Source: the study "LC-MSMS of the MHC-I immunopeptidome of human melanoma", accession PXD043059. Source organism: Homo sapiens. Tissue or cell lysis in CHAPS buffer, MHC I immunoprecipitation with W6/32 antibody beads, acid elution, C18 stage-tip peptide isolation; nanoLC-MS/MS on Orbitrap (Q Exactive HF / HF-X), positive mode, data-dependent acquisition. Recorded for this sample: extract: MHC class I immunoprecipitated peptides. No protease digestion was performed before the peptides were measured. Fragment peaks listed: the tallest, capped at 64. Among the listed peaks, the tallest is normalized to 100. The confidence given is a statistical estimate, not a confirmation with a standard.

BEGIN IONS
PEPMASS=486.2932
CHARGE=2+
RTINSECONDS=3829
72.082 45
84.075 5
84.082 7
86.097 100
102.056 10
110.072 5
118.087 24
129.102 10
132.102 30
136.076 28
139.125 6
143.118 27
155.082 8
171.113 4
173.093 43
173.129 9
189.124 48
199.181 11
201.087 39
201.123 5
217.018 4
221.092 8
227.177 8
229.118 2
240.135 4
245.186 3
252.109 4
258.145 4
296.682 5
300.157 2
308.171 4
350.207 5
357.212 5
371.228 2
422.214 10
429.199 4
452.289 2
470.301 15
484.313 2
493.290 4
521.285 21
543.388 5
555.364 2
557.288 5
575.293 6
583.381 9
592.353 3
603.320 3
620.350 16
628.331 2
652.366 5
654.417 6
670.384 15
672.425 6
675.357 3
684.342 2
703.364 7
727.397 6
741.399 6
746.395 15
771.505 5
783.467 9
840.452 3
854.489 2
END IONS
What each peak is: 118.087 y1 +V; 189.124 y2 +A; 543.388 y5 +KII; 672.425 y6 +E; 771.505 y7 +V; 201.087 b2 +AE; 300.157 b3 +V; 429.199 b4 +E; 557.288 b5 +K; 670.384 b6 +I; 783.467 b7 +I; 854.489 b8 +A; 654.417 y6-H2O; 652.366 b6-H2O; 173.093 a2; 199.181 int. II-CO; 201.123 int. EV-CO; 227.177 int. II; 229.118 int. EV; 240.135 int. EK-H2O; 258.145 int. EK; 357.212 int. VEK; 371.228 int. EKI; 470.301 int. VEKI; 484.313 int. EKII; 72.082 imm V; 84.082 imm K-NH3; 86.097 imm L/I; 102.056 imm E
Call: AEVEKIIAV (confidence 0.99)
Precursor mass error: +2.0 ppm | Explained intensity: 61% | Bonds covered: 7 of 8 | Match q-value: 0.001 | Neutral mass: 970.572 Da | Residues the ladder does not order: A1-E2
Likely co-fragmented peptide: GLHNVVYGI [z=2] - 132.102 y1; 171.113 b2; 308.171 b3; 422.214 b4; 521.285 b5; 620.350 b6